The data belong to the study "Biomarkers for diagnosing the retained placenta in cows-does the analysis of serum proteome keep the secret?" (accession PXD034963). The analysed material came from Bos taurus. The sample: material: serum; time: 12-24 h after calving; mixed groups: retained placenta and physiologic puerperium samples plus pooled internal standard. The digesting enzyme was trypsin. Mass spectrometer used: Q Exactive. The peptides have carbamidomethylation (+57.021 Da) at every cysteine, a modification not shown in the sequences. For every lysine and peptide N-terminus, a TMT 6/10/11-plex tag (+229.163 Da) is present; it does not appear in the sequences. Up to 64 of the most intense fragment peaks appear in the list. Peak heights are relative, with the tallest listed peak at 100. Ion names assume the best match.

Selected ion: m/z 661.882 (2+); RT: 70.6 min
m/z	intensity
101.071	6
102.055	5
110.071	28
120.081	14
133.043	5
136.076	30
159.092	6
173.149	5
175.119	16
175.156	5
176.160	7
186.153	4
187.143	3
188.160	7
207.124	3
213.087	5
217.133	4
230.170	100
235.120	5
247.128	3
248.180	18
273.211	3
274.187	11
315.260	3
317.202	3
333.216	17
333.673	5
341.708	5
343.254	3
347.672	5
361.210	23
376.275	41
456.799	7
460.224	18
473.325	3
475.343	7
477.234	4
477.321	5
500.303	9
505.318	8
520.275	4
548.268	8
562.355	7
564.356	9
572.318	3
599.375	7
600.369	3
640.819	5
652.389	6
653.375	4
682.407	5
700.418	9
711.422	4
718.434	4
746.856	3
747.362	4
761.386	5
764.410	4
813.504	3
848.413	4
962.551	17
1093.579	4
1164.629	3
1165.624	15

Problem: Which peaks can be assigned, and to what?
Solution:
102.055	imm. E
120.081	imm. F
230.170	whole tag
333.216	a1
361.210	b1
376.275	y1
475.343	y2
700.418	y4-H2O
718.434	y4
848.413	b5
962.551	y6

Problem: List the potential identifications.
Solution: MPFNEVK (prob. 95%)

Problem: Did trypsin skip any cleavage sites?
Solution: None present.

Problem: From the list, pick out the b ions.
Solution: b1 and b5.

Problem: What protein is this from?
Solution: Mannose-binding protein C (MBL, O02659), residues 147 to 153.